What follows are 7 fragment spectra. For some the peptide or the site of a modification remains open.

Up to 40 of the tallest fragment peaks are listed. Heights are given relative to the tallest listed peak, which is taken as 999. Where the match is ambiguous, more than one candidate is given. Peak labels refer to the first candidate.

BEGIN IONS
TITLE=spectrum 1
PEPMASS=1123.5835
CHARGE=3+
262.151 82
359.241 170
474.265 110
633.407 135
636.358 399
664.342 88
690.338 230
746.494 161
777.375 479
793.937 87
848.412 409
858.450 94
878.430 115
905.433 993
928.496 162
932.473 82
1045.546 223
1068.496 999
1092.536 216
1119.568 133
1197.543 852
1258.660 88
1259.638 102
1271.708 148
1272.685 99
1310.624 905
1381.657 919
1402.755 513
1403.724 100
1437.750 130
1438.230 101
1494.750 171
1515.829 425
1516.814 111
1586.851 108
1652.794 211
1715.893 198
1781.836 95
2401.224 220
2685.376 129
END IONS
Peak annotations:
- y3 +IAR, 359.241
- y4 +D, 474.265
- y6 +SE, 690.338
- y7 +S, 777.375
- y8 +A, 848.412
- y9 +G, 905.433
- y10 +Y, 1068.496
- y11 +E, 1197.543
- y12 +L, 1310.624
- y13 +A, 1381.657
- y14 +L, 1494.750
- y16 +GT, 1652.794
- y17 +E, 1781.836
- b6, 633.407
- b7 +I, 746.494
- b13, 1271.708
- b13^2, 636.358
- b14 +M, 1402.755
- b15 +I, 1515.829
- b16 +A, 1586.851
- b16^2, 793.937
- b17 +E, 1715.893
- b17^2, 858.450
- b19-18^2, 928.496
Proposed peptide: LLGVHIIGPNAGEMIAEGTLALEYGASSEDIAR isolated at M+1 [0.99]

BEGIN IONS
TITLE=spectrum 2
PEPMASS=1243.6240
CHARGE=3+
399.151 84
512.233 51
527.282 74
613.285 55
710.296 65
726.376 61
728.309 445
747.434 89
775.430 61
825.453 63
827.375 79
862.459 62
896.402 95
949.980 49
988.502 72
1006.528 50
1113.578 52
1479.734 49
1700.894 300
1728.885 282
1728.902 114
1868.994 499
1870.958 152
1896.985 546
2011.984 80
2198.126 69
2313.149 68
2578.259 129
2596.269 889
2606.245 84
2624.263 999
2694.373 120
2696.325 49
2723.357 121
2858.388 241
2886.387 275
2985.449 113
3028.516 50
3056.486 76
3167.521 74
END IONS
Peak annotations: none
Proposed peptide: no reliable match

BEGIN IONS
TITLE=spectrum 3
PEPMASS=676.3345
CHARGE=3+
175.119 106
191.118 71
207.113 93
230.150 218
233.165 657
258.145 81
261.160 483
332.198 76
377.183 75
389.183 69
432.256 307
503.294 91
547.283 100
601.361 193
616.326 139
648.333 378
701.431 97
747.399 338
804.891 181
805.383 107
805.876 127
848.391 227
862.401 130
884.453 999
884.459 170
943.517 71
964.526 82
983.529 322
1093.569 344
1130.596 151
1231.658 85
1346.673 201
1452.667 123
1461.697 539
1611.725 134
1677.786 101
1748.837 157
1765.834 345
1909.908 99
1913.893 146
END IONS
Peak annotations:
- y1 +R, 175.119
- y4 +LSG, 432.256
- y5 +D, 547.283
- y6 +T, 648.333
- y7 +V, 747.399
- y8 +H, 884.459
- y9 +V, 983.529
- y10 +F, 1130.596
- y11^2 +T, 616.326
- y12 +D, 1346.673
- y13 +N[+0.9840], 1461.697
- y14^2 +F, 804.891
- y17 +FAS, 1913.893
- b2 +IF, 261.160
- b3 +A, 332.198
- y15-18, 1677.786
- y16-18, 1748.837
- a2, 233.165
- int(LSG), 258.145
Proposed peptide: IFASFN[+0.9840]DTFVHVTDLSGR [0.98]

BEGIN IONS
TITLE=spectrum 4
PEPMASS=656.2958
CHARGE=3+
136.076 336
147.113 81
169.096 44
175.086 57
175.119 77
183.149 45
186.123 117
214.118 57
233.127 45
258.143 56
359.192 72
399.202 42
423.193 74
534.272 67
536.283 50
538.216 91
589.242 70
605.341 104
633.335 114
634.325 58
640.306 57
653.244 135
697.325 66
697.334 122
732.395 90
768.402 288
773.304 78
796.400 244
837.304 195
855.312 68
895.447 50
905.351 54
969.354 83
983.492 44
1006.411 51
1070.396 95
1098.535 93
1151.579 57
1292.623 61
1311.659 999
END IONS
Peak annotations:
- y1 +K, 147.113
- y3 +M[+15.9949]E, 423.193
- y4 +D, 538.216
- y5 +D, 653.244
- b5, 640.306
- b6 +G, 697.334
- b11, 1311.659
- y2-18, 258.143
- y3-64, 359.192
- a2, 233.127
- int(PLEHG), 534.272
- immonium Y, 136.076
Proposed peptide: YPLEHGIVTDWDDM[+15.9949]EK isolated at M+3 [0.75]; alternatively something else [0.25]

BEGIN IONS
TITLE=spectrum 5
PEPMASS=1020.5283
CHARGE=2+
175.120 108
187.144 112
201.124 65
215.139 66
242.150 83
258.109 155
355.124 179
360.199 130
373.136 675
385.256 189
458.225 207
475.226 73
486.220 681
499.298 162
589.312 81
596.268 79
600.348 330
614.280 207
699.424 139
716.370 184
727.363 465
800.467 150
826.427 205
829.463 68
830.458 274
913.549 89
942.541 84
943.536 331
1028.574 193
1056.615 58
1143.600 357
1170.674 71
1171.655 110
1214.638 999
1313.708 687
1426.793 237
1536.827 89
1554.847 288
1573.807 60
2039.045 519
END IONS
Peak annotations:
- y1 +R, 175.120
- y3 +PI, 385.256
- y4 +N, 499.298
- y5 +T, 600.348
- y7 +TV, 800.467
- y8 +L, 913.549
- y9 +D, 1028.574
- y10 +D, 1143.600
- y11 +A, 1214.638
- y12 +V, 1313.708
- y13 +L, 1426.793
- y14 +Q, 1554.847
- b2 +[+27.9949]-TQ, 258.109
- b3 +D, 373.136
- b4 +I, 486.220
- b5 +Q, 614.280
- b6 +L, 727.363
- b7 +V, 826.427
- y14-18, 1536.827
- b3-18, 355.124
- b5-18, 596.268
- a4, 458.225
- int(LT-28), 187.144
- int(TV), 201.124
- int(LT), 215.139
- int(IQ), 242.150
Proposed peptide: [+27.9949]-TQDIQLVADDLTVTNPIR [0.85]; alternatively something else [0.15]

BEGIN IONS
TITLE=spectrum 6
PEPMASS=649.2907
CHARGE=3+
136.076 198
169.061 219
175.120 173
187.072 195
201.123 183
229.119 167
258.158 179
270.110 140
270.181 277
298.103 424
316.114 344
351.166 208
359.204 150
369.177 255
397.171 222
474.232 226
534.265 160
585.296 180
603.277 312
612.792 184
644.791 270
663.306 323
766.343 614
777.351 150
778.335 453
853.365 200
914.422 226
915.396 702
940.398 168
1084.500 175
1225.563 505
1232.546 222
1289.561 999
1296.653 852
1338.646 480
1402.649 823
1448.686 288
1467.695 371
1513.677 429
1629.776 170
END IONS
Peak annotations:
- y1 +R, 175.120
- y5, 534.265
- y6 +E, 663.306
- y7 +N[+0.9840], 778.335
- y8 +H, 915.396
- y11 +M[+15.9949]GI, 1232.546
- y12 +G, 1289.561
- y13 +I, 1402.649
- y14^2 +E, 766.343
- b2 +EG, 187.072
- b3 +E, 316.114
- y12-64, 1225.563
- y13-64, 1338.646
- y14-64, 1467.695
- y14-18, 1513.677
- b2-18, 169.061
- b3-18, 298.103
- b4-18, 397.171
- int(EV-28), 201.123
- int(EV), 229.119
Proposed peptide: EGEVEIGM[+15.9949]GIHN[+0.9840]EQGSSR [0.95]

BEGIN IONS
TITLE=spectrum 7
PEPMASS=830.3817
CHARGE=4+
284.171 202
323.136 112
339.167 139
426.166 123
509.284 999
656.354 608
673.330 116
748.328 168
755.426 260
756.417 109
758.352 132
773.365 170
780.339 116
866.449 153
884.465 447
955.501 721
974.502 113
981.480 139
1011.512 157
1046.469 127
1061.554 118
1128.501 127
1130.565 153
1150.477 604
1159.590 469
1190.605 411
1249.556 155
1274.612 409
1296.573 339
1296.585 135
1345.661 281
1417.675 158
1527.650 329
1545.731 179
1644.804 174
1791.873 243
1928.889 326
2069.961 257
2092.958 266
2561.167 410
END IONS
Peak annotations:
- y2 +HK, 284.171
- y4 +PQ, 509.284
- y5 +F, 656.354
- y6 +V, 755.426
- y7 +E, 884.465
- y8 +A, 955.501
- y10 +GF, 1159.590
- y11 +D, 1274.612
- y12 +A, 1345.661
- y12^2, 673.330
- y14 +EA, 1545.731
- y14^2, 773.365
- y15 +V, 1644.804
- y16 +F, 1791.873
- y18 +YD, 2069.961
- y23, 2561.167
- b9, 758.352
- b13, 1150.477
- b14 +V, 1249.556
- b16 +YD, 1527.650
- y7-18, 866.449
- int(YDF), 426.166
Proposed peptide: LGLGGGGDMPGSEVYDFVEAADGFAEVFPQHK with a sodium ion in place of a proton (+21.982 Da); the site is not settled [0.40]; alternatively something else [0.60]

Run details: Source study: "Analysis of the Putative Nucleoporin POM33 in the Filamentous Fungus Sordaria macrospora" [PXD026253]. The sample is from Sordaria macrospora. The study asks which proteins interact with the putative nucleoporin POM33 in Sordaria macrospora, and whether it anchors the STRIPAK complex. TagRFP-T pulldowns from a POM33-TagRFP-T complemented deletion strain were compared with a free TagRFP-T control strain, with three biological replicates in two independent experiments, followed by label-free quantification. Enzymatic digestion was performed using trypsin. The experiment used Q Exactive HF as its mass spectrometer. Peaks come from MaxQuant's processed lists, in which most multiply charged fragments are given as 1+.